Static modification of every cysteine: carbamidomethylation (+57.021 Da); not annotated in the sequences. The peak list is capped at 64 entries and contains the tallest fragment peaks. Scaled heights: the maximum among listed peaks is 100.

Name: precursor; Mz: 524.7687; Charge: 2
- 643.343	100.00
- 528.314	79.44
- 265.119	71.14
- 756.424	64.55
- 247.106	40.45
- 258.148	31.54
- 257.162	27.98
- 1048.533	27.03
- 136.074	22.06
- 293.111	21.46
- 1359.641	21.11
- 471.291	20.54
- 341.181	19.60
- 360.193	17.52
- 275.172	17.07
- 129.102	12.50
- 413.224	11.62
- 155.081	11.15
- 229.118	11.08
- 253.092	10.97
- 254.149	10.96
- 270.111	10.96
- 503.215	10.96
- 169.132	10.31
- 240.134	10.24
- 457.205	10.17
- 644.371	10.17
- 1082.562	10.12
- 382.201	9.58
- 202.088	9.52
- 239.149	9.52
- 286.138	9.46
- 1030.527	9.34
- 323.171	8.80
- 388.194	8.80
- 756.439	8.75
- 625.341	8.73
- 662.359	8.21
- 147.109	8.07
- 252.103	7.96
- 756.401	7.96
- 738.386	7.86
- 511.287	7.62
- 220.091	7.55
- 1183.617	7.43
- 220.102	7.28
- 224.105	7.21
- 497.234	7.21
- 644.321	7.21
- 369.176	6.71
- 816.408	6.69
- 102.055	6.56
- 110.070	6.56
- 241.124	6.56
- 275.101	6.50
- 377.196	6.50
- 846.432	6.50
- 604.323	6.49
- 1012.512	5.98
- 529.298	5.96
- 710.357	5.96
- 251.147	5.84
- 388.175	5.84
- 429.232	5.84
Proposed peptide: EYIDGPVQK
Confidence in the match: very strong, 99%
Mods: none; Mass error: -0.8 ppm; Matched intensity: 61%; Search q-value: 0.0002; Observed mass: 1047.523 Da
Fragment annotation:
y6: 643.343
y5: 528.314
a2: 265.119
y7: 756.424
y2-NH3: 258.148
y2-H2O: 257.162
parent: 1048.533
immonium Y: 136.074
b2: 293.111
y4: 471.291
y2: 275.172
y1-H2O: 129.102
internal GP: 155.081
internal ID: 229.118
internal GPV: 254.149
internal DGP: 270.111
b4-H2O: 503.215
internal IDG: 286.138
b3-H2O: 388.194
y6-H2O: 625.341
y5-NH3: 511.287
internal DGPV: 369.176
a1: 102.055
b2-H2O: 275.101

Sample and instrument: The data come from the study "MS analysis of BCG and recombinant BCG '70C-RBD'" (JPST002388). Sauton medium cultures; culture filtrate and cell lysate separated by SDS-PAGE; 40 and 60 kDa bands excised, reduced, alkylated, in-gel trypsin digestion; nanoLC on TripleTOF 5600+ in data-dependent mode. Sample details: organism: Mycobacterium bovis BCG; medium: Sauton medium; extract: SDS-PAGE gel band, in-gel trypsin digest. Cleavage enzyme: trypsin. Spectra from TripleTOF 5600.